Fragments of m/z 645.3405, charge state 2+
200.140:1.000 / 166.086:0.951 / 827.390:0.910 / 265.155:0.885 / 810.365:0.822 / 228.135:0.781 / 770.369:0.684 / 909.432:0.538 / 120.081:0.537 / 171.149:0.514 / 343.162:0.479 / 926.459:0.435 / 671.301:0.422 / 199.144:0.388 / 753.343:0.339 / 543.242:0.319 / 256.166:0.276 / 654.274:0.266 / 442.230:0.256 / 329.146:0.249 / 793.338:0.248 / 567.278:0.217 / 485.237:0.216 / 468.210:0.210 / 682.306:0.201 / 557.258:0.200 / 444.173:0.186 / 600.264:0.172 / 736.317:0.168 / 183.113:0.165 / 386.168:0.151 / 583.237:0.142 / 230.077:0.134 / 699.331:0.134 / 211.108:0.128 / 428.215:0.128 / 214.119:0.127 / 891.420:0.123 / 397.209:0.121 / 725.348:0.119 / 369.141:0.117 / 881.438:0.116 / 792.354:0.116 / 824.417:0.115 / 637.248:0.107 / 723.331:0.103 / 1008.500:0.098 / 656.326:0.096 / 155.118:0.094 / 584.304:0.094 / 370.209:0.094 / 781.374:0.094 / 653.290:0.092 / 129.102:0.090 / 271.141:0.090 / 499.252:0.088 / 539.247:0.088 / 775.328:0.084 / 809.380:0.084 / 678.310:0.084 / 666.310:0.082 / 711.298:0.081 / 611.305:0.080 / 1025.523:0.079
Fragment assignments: 166.086 [y1 +F] | 265.155 [y2 +V] | 228.135 [b2 +NL] | 343.162 [b3 +D] | 442.230 [b4 +V] | 557.258 [b5 +D] | 671.301 [b6 +N] | 770.369 [b7 +V] | 827.390 [b8 +G] | 926.459 [b9 +V] | 1025.523 [b10 +V] | 211.108 [b2-NH3] | 539.247 [b5-H2O] | 653.290 [b6-H2O] | 654.274 [b6-NH3] | 753.343 [b7-NH3] | 809.380 [b8-H2O] | 810.365 [b8-NH3] | 909.432 [b9-NH3] | 1008.500 [b10-NH3] | 200.140 [a2] | 171.149 [internal VV-CO] | 199.144 [internal VV] | 214.119 [internal NV] | 230.077 [internal DN] | 256.166 [internal VGV] | 271.141 [internal NVG] | 329.146 [internal VDN] | 370.209 [internal NVGV] | 386.168 [internal DNVG] | 428.215 [internal VDNV] | 444.173 [internal DVDN] | 120.081 [immonium F]
Top candidate: NLDVDNVGVVVF (99%)
Mods: none
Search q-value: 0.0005
Protein: ATP synthase subunit alpha, mitochondrial (atp-1, Q9XXK1)
Residues: 93-104
Stretches of unproven order: N1-L2

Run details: Species sampled: Caenorhabditis elegans. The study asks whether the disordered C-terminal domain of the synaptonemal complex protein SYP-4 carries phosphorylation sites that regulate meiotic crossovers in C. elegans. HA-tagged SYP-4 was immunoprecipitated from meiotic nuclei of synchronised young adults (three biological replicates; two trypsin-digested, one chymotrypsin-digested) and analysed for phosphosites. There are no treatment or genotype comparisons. Sample conditions: strain: syp-4::ha(ie29); gfp::cosa-1(meIs8); genotype: HA-tagged SYP-4, GFP-tagged COSA-1; material: meiotic nuclei from germline; time: young adult (48 hours after L1); medium: peptone-enriched nematode growth medium with E. coli OP50; treatment: bait: anti-HA antibody (SYP-4::HA); extract: anti-HA immunoprecipitation, in-gel digestion. Enzymatic digestion was performed using chymotrypsin.